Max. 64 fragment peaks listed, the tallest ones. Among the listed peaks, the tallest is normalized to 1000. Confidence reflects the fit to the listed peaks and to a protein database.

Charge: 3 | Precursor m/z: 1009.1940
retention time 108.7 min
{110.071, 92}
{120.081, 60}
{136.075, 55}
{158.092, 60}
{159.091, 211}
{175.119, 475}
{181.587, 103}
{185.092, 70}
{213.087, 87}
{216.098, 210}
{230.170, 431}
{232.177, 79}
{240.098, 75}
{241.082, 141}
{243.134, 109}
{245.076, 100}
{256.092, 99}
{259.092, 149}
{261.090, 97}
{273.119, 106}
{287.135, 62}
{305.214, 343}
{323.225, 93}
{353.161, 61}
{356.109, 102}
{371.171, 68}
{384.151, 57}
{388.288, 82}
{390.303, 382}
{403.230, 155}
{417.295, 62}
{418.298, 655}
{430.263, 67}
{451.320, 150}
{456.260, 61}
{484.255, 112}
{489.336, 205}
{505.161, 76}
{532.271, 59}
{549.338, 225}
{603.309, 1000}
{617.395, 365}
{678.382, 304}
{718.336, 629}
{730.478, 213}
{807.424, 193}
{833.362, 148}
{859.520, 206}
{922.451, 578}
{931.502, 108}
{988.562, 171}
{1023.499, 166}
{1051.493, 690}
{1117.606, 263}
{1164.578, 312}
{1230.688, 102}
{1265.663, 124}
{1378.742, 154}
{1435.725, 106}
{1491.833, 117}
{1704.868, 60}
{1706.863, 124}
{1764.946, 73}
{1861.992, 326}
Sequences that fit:
#1 [+304.2071]-LMEEDELPSWIIK[+304.2071]DDAEVER (prob. 99%)
PTMs: a TMTpro tag on the N-terminus and a TMTpro tag on K13
Formula: C121[13C]14H215N27[15N]4O44S
Calculated monoisotopic mass: 3024.5611 Da
Precursor mass error: -0.3 ppm
Share of listed intensity explained: 69%
Explained peaks: y1 175.119, y3 403.230, y4 532.271, y5 603.309, y6 718.336, y7 833.362, y8 1265.663, y9 1378.742, y10 1491.833, y12 1764.946, y13 1861.992, y13++ 931.502, b1 418.298, b2 549.338, b3 678.382, b4 807.424, b5 922.451, b6 1051.493, b7 1164.578, y1-NH3 158.092, y2-NH3 287.135, a1 390.303, a6 1023.499, int PS 185.092, int EE-H2O 241.082, int EL 243.134, int ED 245.076, int EE 259.092, int ME 261.090, int PSW-H2O 353.161, int PSW 371.171, int LPSW 484.255, int MEED 505.161, imm W 159.091, intact tag 305.214

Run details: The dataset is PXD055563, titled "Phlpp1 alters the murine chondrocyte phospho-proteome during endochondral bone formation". The sample is from Mus musculus. The study asks whether the phosphatases Phlpp1 and Phlpp2 regulate endochondral ossification and how their loss changes chondrocyte signaling. Chondrocytes from wild type, Phlpp1-/-, Phlpp2-/- and Phlpp1/2 double knockout mice were profiled by TMTpro-multiplexed total and phospho-proteomics, alongside transcriptomics. The digestion used trypsin. Instrument of acquisition: Orbitrap Fusion Lumos.